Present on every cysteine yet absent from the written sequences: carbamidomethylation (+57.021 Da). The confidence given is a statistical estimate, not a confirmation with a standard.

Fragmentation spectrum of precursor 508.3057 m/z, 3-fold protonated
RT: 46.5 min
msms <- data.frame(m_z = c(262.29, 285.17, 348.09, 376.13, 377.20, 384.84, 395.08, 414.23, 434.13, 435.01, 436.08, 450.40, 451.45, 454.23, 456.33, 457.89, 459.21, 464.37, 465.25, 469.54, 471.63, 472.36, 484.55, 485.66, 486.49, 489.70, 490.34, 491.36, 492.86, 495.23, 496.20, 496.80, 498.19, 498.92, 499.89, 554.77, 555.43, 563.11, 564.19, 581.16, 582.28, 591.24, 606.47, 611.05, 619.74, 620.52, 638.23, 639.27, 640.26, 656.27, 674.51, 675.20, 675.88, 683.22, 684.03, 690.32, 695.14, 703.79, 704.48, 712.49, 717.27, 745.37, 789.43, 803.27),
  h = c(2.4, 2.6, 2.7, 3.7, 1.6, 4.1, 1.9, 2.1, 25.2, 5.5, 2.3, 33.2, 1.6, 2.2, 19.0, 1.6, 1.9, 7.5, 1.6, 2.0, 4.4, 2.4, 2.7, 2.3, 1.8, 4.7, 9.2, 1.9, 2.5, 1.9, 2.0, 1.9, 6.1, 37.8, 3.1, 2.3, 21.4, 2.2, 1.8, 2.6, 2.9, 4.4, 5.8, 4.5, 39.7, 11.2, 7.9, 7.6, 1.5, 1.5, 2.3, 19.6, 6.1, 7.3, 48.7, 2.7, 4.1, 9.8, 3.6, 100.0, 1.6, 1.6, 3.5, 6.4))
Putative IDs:
1) VGQEIEVR(+6)PGIVSK(+6) | very strong
Elemental formula: C54[13C]12H115N19O21
Monoisotopic mass: 1521.8917 Da
Backbone bonds with an ion: 7 of 13
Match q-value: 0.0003
Neutral mass: 1521.895 Da
Fragment annotation:
- 606.47: y6
- 384.84: y7^2+
- 498.92: y9^2+
- 555.43: y10^2+
- 619.74: y11^2+
- 684.03: y12^2+
- 456.33: y12^3+
- 712.49: y13^2+
- 285.17: b3
- 414.23: b4
- 675.20: y12-H2O^2+
- 434.13: y8^2+ or y4-H2O
- 450.40: b8-H2O^2+ or y12-H2O^3+
- 703.79: y13-H2O^2+ or y13-NH3^2+

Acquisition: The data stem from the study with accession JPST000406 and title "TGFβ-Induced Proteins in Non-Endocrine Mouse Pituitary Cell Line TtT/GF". Origin (species): Mus musculus. Experimental condition: strain: TtT/GF; material: cultured cells; silac mix: vehicle (light) and TGFβ (heavy); fraction: fraction 13. The digesting enzyme was trypsin. Tandem mass spectra were obtained on LTQ Orbitrap. Low-resolution MS/MS; allow 0.5 m/z on fragment masses.